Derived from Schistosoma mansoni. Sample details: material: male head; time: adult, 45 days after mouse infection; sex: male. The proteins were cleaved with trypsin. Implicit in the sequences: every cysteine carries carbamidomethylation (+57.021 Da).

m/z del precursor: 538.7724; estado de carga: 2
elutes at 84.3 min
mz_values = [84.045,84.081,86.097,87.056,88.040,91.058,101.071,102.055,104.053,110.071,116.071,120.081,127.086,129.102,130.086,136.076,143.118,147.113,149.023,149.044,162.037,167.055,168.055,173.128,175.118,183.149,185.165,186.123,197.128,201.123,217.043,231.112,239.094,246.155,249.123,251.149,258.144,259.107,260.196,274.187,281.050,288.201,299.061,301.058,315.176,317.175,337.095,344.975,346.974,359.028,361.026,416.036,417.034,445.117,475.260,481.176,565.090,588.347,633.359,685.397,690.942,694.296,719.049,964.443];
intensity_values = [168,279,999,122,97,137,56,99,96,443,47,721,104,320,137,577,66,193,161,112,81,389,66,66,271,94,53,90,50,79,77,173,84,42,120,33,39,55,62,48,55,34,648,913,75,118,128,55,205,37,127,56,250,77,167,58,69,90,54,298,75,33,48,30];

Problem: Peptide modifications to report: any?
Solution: No modifications to list.

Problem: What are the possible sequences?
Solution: EFDPLSNVR
Certainty: 99%
Other possibilities: none

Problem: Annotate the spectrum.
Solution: 84.045 Imm-E-H2O, 86.097 Imm-L/I, 87.056 Imm-N, 88.040 Imm-D, 102.055 a1, 120.081 Imm-F, 175.118 y1, 249.123 a2, 259.107 b2-H2O, 274.187 y2, 475.260 y4, 588.347 y5, 685.397 y6